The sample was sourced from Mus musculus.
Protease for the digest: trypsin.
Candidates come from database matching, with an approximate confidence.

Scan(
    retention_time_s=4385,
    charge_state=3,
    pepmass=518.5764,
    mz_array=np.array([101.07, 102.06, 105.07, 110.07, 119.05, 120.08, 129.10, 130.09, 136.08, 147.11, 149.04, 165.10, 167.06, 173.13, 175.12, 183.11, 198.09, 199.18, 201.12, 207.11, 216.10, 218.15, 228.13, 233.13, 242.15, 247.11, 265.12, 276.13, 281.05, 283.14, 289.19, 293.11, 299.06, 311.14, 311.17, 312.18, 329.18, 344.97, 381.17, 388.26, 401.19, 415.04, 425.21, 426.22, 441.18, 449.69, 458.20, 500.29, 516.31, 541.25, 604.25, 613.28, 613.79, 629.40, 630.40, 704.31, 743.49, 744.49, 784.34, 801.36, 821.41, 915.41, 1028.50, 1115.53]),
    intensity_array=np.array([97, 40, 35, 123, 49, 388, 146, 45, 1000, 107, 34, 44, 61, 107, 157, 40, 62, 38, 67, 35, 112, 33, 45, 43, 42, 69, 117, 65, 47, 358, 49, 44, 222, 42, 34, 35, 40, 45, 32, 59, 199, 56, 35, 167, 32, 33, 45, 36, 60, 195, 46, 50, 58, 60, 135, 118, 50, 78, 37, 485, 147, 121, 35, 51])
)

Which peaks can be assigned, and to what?
175.12  y1
312.18  y2
426.22  y3
541.25  y4
704.31  y5
801.36  y6
401.19  y6^2
915.41  y7
458.20  y7^2
1115.53  y9
311.14  b2
784.34  y6-NH3
449.69  y7-NH3^2
613.28  y10-H2O^2
613.79  y10-NH3^2
283.14  a2
173.13  int SL-CO
183.11  int SL-H2O
198.09  int QS-H2O
201.12  int SL
216.10  int QS
228.13  int LN
276.13  int FQ
311.17  int QSL-H2O
329.18  int QSL
101.07  Q immonium
110.07  H immonium
120.08  F immonium
136.08  Y immonium

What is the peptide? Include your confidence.
#1 YFQSLNPYN[+0.9840]NHR (prob. 0.98)

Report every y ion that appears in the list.
y1, y2, y3, y4, y5, y6, y7 and y9.

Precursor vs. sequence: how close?
theoretical_mz=518.5759; error=+1.0 ppm.

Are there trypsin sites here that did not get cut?
No, none.